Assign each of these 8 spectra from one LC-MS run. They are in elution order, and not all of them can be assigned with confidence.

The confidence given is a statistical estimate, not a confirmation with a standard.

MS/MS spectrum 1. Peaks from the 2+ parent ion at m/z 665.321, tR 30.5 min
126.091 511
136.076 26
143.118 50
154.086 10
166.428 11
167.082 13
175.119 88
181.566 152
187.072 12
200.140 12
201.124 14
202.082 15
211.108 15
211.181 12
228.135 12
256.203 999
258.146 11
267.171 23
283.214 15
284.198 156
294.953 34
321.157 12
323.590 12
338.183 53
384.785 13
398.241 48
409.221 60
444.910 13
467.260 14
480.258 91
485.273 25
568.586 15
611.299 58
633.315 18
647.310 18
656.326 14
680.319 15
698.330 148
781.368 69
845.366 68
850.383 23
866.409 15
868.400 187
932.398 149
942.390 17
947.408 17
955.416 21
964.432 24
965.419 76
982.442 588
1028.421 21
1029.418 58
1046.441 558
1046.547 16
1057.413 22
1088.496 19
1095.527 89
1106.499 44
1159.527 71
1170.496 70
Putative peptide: K[+42.0106]INSM[+15.9949]SMAAYR, 0.99
Monoisotopic mass: 1328.6217 Da
Intensity explained: 85%
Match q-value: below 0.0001
Source protein: Deoxyhypusine synthase (DYS1, P38791)
Residues: 286-296
Species: Saccharomyces cerevisiae
Measured neutral mass: 1328.627 Da
Residues whose order the peaks leave open: none
Ions assigned: {"175.119": "y1", "338.183": "y2", "409.221": "y3", "480.258": "y4", "611.299": "y5", "698.330": "y6", "845.366": "y7", "932.398": "y8", "1046.441": "y9", "1159.527": "y10", "284.198": "b2", "398.241": "b3", "485.273": "b4", "850.383": "b7", "321.157": "y2-NH3", "680.319": "y6-H2O", "781.368": "y7-CH4SO", "868.400": "y8-CH4SO", "982.442": "y9-CH4SO", "1029.418": "y9-NH3", "1095.527": "y10-CH4SO", "267.171": "b2-NH3", "467.260": "b4-H2O", "143.118": "a1", "256.203": "a2", "200.140": "int(IN-CO)", "202.082": "int(NS)", "228.135": "int(IN)", "126.091": "imm(K(ac)-NH3)", "136.076": "imm(Y)"}

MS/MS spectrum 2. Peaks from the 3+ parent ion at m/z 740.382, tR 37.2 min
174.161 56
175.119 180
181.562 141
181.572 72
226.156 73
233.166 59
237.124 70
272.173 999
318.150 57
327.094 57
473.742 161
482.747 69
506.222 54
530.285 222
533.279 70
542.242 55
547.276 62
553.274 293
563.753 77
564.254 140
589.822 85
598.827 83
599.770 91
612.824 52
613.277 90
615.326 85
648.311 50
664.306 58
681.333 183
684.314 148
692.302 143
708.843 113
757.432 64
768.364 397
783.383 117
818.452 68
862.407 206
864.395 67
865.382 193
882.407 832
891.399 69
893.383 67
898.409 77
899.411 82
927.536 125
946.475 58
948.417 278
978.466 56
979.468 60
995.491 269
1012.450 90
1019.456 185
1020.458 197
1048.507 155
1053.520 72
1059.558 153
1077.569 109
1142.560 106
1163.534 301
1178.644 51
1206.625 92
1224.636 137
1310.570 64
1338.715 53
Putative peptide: IPAQHTK[+42.0106]TGTFINSQGTGYR, 0.90
Monoisotopic mass: 2218.1131 Da
Intensity explained: 40%
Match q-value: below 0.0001
Source protein: Epsin-1 (ENT1, Q12518)
Residues: 379-398
Species: Saccharomyces cerevisiae
Measured neutral mass: 2218.124 Da
Residues whose order the peaks leave open: P2-K7, T8-T10, G16-Y19
Ions assigned: {"175.119": "y1", "553.274": "y5", "681.333": "y6", "768.364": "y7", "882.407": "y8", "995.491": "y9", "1142.560": "y10", "1053.520": "y19++", "818.452": "b7", "1077.569": "b10", "1224.636": "b11", "612.824": "b11++", "664.306": "y6-NH3", "864.395": "y8-H2O", "865.382": "y8-NH3", "978.466": "y9-NH3", "1059.558": "b10-H2O", "530.285": "b10-H2O++", "1206.625": "b11-H2O", "979.468": "y9-NH3 M+1"}
Likely co-fragmented peptide: APMGANAAVDNNAAGGGEFNDPR (3+, m/z 739.33): y2 272.173, b6 542.242, b7 613.277, y5 648.311, b8 684.314, b9 783.383, y8 891.399, b10 898.409, y9 948.417, b11 1012.450, y10 1019.456

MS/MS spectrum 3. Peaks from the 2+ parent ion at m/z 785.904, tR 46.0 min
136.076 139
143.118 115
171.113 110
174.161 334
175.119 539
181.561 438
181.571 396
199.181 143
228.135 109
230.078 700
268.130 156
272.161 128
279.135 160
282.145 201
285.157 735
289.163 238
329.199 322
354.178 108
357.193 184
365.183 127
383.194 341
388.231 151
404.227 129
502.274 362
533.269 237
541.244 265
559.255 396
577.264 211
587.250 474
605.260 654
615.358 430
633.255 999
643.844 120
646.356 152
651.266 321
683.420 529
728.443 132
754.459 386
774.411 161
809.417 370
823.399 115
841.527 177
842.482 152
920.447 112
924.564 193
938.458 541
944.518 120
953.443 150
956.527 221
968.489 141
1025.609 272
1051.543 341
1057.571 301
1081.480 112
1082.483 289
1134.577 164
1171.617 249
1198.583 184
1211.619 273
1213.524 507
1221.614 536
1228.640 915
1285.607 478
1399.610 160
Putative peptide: DNIGNTNNILNVNR, 0.99
Monoisotopic mass: 1569.7859 Da
Intensity explained: 29%
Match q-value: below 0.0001
Source protein: Nitrogen regulatory protein GLN3 (GLN3, P18494)
Residues: 412-425
Species: Saccharomyces cerevisiae
Measured neutral mass: 1569.793 Da
Residues whose order the peaks leave open: D1-N2
Ions assigned: {"175.119": "y1", "289.163": "y2", "388.231": "y3", "502.274": "y4", "615.358": "y5", "728.443": "y6", "842.482": "y7", "956.527": "y8", "1057.571": "y9", "1171.617": "y10", "1228.640": "y11", "230.078": "b2", "1211.619": "y11-NH3", "285.157": "int(NIG)"}

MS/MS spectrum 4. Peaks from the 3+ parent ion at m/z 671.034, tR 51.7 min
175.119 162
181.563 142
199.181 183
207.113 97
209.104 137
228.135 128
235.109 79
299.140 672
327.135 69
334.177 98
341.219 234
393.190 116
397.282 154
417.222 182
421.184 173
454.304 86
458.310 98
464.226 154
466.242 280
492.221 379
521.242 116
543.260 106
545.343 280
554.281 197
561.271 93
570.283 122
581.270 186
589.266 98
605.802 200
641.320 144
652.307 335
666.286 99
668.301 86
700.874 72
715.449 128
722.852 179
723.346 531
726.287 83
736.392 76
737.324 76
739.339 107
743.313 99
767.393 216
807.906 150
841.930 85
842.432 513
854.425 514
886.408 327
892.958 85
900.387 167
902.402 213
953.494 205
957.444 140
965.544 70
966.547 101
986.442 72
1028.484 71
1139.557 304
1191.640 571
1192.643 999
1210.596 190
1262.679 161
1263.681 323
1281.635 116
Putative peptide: LLK[+42.0106]GLYAAGEVSGGVHGANR, 0.99
Monoisotopic mass: 2010.0647 Da
Intensity explained: 29%
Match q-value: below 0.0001
Source protein: Fumarate reductase 1 (FRD1, P32614)
Residues: 426-445
Species: Saccharomyces cerevisiae
Measured neutral mass: 2010.080 Da
Residues whose order the peaks leave open: G9-E10, G13-V15, G17-N19
Ions assigned: {"175.119": "y1", "417.222": "y4", "554.281": "y5", "767.393": "y8", "854.425": "y9", "953.494": "y10", "1139.557": "y12", "570.283": "y12++", "1210.596": "y13", "605.802": "y13++", "1281.635": "y14", "641.320": "y14++", "722.852": "y15++", "807.906": "y17++", "892.958": "y18++", "397.282": "b3", "454.304": "b4", "199.181": "a2", "334.177": "int(GLY)", "341.219": "int(LK[+42.0106]G)"}

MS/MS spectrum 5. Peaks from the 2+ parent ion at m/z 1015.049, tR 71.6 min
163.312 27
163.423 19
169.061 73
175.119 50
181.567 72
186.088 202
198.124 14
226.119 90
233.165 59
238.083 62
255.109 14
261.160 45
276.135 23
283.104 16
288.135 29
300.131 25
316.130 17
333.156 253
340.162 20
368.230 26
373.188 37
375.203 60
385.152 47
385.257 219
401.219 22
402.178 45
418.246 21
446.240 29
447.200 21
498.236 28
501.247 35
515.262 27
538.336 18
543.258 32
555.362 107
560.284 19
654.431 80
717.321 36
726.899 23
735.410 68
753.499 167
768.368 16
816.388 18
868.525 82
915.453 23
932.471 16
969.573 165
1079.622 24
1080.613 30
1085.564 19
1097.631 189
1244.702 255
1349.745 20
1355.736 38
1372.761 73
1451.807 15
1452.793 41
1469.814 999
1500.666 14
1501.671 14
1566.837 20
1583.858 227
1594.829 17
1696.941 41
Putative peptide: GQFLNPQFQTDVVK[+42.0106]PLR, 0.99
Monoisotopic mass: 2028.0793 Da
Intensity explained: 87%
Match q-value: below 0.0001
Source protein: Translation initiation factor RLI1 (RLI1, Q03195)
Residues: 440-456
Species: Saccharomyces cerevisiae
Measured neutral mass: 2028.083 Da
Residues whose order the peaks leave open: G1-Q2, P15-L16
Ions assigned: {"175.119": "y1", "385.257": "y3", "555.362": "y4", "654.431": "y5", "753.499": "y6", "868.525": "y7", "969.573": "y8", "1097.631": "y9", "1244.702": "y10", "1372.761": "y11", "1469.814": "y12", "735.410": "y12++", "1583.858": "y13", "1696.941": "y14", "186.088": "b2", "333.156": "b3", "446.240": "b4", "560.284": "b5", "932.471": "b8", "368.230": "y3-NH3", "538.336": "y4-NH3", "1079.622": "y9-H2O", "1080.613": "y9-NH3", "1355.736": "y11-NH3", "1451.807": "y12-H2O", "1452.793": "y12-NH3", "726.899": "y12-NH3++", "1566.837": "y13-NH3", "169.061": "b2-NH3", "316.130": "b3-NH3", "543.258": "b5-NH3", "768.368": "b7-NH3", "418.246": "a4", "198.124": "int(PQ-CO)", "226.119": "int(PQ)", "233.165": "int(FL-CO)", "261.160": "int(FL)", "276.135": "int(QF)", "340.162": "int(NPQ)", "373.188": "int(PQF)", "375.203": "int(FLN)", "501.247": "int(PQFQ)", "717.321": "int(PQFQTD)"}

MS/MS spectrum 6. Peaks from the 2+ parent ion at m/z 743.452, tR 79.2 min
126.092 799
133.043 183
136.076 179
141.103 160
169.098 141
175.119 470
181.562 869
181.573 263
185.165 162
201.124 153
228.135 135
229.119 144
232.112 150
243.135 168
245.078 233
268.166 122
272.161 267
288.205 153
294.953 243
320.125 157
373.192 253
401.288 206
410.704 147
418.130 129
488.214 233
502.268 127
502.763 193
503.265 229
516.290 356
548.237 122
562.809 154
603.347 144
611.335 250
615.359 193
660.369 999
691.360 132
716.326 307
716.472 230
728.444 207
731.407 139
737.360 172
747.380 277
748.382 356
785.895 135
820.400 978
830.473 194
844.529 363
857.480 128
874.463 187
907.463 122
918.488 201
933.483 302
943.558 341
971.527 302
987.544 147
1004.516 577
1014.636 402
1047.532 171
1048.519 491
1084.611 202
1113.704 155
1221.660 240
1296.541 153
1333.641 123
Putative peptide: IVC[+57.0215]VK[+42.0106]GAPLFVLK, 0.90
Monoisotopic mass: 1484.8789 Da
Intensity explained: 15%
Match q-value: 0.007
Measured neutral mass: 1484.889 Da
Residues whose order the peaks leave open: I1-C3, G6-A7, P8-K13
Ions assigned: {"716.472": "y6", "844.529": "y8", "1014.636": "y9", "1113.704": "y10", "373.192": "b3", "185.165": "a2", "126.092": "imm(K(ac)-NH3)", "133.043": "imm(C(cam))"}
Likely co-fragmented peptide: FGDSSSPAFGDLDLC[+57.0215]GSDLIR (3+, m/z 743.68): y1 175.119, y2 288.205, b3 320.125, y3 401.288, y5 603.347, y6 660.369, y7 820.400, y8 933.483, b13 1296.541, y12 1333.641

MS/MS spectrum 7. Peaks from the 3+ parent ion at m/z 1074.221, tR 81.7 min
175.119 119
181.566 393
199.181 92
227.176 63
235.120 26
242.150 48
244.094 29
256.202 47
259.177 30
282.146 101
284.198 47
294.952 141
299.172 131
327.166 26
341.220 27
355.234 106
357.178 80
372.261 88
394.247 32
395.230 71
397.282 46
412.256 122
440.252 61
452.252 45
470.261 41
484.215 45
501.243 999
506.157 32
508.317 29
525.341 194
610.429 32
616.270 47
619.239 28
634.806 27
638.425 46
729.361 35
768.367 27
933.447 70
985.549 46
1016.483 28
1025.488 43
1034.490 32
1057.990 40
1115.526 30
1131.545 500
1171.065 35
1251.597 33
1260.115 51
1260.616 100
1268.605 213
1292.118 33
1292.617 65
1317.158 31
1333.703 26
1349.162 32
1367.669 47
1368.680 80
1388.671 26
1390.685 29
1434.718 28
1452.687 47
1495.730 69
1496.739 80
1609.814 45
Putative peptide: LLQK[+42.0106]LGADLIDM[+15.9949]DQIQVHPTGFIDPNDR, 0.99
Monoisotopic mass: 3219.6234 Da
Intensity explained: 69%
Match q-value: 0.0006
Source protein: Fumarate reductase 1 (FRD1, P32614)
Residues: 232-259
Species: Saccharomyces cerevisiae
Measured neutral mass: 3219.641 Da
Residues whose order the peaks leave open: G6-I15, G21-F22, P25-D27
Ions assigned: {"175.119": "y1", "501.243": "y4", "616.270": "y5", "729.361": "y6", "933.447": "y8", "1034.490": "y9", "1131.545": "y10", "1268.605": "y11", "634.806": "y11++", "1367.669": "y12", "1495.730": "y13", "1292.118": "y23++", "227.176": "b2", "355.234": "b3", "525.341": "b4", "638.425": "b5", "484.215": "y4-NH3", "1016.483": "y9-H2O", "1260.115": "y23-CH4SO++", "508.317": "b4-NH3", "199.181": "a2", "610.429": "a5", "235.120": "int(HP)", "242.150": "int(LQ)", "244.094": "int(DQ)", "256.202": "int(K[+42.0106]L-CO)", "284.198": "int(K[+42.0106]L)", "299.172": "int(QK[+42.0106])", "341.220": "int(K[+42.0106]LG)", "357.178": "int(DQI)", "412.256": "int(LQK[+42.0106])", "506.157": "int(DM[+15.9949]DQ)", "1260.616": "y23-CH4SO++ M+1", "1292.617": "y23++ M+1", "1496.739": "y13 M+1"}

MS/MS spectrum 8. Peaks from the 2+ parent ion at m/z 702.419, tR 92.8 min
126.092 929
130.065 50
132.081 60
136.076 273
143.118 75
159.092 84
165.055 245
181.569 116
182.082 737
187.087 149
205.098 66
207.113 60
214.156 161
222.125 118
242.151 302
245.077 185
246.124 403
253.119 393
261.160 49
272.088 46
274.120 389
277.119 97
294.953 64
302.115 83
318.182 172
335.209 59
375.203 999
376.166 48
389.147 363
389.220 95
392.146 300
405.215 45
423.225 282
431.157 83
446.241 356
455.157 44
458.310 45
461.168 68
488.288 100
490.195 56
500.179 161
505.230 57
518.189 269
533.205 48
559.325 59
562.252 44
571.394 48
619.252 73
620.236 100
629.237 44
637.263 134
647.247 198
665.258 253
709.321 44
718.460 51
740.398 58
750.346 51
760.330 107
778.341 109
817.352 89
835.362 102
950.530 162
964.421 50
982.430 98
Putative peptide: AVLK[+42.0106]SFLESVIR, 0.60
Measured neutral mass: 1402.823 Da
Ions assigned: {"950.530": "y8", "143.118": "a2", "126.092": "imm(K(ac)-NH3)"}

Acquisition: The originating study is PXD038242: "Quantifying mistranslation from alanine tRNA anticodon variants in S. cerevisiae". The sample comes from Saccharomyces cerevisiae. Bead-beating lysis, reduction/alkylation, LysC digestion (or Sulfo-NHS acetylation plus trypsin for Lys variants), C18 stage-tip desalting; C18 nanoLC 95-min gradient, Orbitrap Eclipse data-dependent HCD MS/MS. Conditions of this sample: material: cells; medium: medium lacking leucine and uracil. Digestion was done with trypsin. Fragmentation was carried out by HCD, with Orbitrap Eclipse as the instrument.